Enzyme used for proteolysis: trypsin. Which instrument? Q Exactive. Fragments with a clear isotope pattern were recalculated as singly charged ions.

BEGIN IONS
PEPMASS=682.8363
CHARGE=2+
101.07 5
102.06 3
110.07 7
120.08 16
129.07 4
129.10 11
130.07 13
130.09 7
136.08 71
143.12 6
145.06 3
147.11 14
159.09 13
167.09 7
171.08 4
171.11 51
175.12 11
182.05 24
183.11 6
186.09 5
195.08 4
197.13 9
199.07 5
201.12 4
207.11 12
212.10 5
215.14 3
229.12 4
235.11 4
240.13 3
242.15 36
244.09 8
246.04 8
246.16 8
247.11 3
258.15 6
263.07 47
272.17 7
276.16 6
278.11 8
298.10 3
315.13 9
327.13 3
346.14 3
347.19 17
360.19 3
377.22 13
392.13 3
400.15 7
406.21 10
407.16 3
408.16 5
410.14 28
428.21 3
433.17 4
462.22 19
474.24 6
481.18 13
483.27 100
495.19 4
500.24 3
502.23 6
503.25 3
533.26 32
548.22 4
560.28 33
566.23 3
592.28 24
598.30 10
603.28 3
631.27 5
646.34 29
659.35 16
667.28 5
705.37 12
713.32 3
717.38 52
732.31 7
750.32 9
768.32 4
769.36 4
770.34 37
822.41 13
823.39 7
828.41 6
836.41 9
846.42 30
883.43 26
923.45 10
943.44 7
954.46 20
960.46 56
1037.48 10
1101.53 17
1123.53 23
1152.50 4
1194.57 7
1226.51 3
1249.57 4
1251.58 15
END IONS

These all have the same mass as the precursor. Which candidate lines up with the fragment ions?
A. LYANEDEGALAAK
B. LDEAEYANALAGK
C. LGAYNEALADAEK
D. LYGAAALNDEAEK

C (LGAYNEALADAEK).

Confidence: confident
Fragment assignments:
imm. E	102.06
y1-H2O	129.10
y1-NH3	130.09
imm. Y	136.08
a2	143.12
y1	147.11
b2	171.11
b3	242.15
y2-H2O	258.15
y2	276.16
NEA internal	315.13
y3	347.19
YNE internal	407.16
y4	462.22
b5-NH3	502.23
y5	533.26
b6-NH3	631.27
y6	646.34
y7	717.38
y8-H2O	828.41
y8	846.42
y9-NH3	943.44
y9	960.46
y10	1123.53
y11	1194.57
y12	1251.58